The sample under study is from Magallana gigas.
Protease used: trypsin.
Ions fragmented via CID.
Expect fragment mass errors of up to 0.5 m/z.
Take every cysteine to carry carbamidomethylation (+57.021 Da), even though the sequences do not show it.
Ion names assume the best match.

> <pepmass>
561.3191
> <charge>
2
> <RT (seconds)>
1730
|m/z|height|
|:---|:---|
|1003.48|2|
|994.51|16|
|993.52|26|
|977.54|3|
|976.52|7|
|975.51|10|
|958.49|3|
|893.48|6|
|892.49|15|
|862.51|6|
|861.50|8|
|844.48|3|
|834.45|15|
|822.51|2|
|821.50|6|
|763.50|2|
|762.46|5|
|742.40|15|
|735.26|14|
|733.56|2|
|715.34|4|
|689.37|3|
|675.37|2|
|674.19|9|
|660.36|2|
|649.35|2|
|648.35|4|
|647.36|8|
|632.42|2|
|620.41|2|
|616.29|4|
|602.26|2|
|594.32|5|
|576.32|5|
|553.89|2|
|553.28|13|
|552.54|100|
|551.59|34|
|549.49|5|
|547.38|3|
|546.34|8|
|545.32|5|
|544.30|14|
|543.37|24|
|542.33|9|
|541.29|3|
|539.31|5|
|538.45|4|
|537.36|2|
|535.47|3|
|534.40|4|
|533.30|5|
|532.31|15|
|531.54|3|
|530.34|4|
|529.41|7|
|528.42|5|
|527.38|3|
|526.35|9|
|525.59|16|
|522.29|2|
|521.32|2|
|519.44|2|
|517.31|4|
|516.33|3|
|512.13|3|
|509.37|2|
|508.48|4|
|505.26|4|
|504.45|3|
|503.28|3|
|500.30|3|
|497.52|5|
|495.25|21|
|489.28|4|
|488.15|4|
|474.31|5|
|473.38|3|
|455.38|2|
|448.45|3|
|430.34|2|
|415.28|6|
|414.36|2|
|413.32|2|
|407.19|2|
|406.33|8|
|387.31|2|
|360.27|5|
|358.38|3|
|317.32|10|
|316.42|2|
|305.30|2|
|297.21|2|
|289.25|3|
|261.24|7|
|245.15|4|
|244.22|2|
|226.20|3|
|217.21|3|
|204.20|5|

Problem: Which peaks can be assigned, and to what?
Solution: 261.24: y2; 360.27: y3; 430.34: b4-H2O; 546.34: y5; 547.38: y5 M+1; 552.54: p-H2O++; 553.28: p-NH3++; 576.32: b5; 762.46: b7; 763.50: b7 M+1; 821.50: y7; 822.51: y7 M+1; 844.48: b8-NH3; 861.50: b8; 892.49: y8; 893.48: y8 M+1; 958.49: b9-NH3; 975.51: b9; 993.52: y9; 994.51: y9 M+1

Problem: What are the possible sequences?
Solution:
1. KTAFQSVVNK (near certain)

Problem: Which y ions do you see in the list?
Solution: y2, y3, y5, y7, y8 and y9.